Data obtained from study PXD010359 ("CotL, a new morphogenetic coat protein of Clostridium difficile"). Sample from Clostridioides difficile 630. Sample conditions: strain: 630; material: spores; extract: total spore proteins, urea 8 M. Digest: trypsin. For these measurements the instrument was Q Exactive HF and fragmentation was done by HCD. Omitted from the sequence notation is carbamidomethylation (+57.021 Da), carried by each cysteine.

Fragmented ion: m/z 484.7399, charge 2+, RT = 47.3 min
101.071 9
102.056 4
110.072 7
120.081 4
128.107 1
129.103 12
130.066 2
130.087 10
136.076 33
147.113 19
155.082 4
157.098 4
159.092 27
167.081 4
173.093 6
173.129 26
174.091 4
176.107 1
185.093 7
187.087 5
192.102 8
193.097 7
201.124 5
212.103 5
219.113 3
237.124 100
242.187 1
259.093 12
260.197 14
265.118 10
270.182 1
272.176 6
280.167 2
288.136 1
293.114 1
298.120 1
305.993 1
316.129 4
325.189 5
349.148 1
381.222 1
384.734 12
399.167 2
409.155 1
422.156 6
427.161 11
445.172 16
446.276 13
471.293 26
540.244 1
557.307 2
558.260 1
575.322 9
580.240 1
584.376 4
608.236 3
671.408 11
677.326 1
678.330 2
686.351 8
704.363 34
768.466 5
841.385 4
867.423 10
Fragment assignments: E immonium = 102.056, y1-H2O = 129.103, y1-NH3 = 130.087, Y immonium = 136.076, y1 = 147.113, W immonium = 159.092, a2 = 237.124, y2-H2O = 242.187, int(EE) = 259.093, y2 = 260.197, b2 = 265.118, int(EW-CO) = 288.136, int(YE) = 293.114, int(EW-H2O) = 298.120, int(EW) = 316.129, int(YEE) = 422.156, int(EEW-H2O) = 427.161, int(EEW) = 445.172, y3 = 446.276, y4-H2O = 557.307, int(EEWI) = 558.260, y4 = 575.322, int(YEEW) = 608.236, y5-H2O = 686.351, y5 = 704.363, y6 = 867.423
Best hit: TYEEWIK 0.99
Molecular formula: C46H65N9O14
Matched intensity: 65%
Cleavages seen: 6 of 6
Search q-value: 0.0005
Taxon: Clostridioides difficile
Precursor neutral mass: 967.465 Da
Order not shown by the fragments: none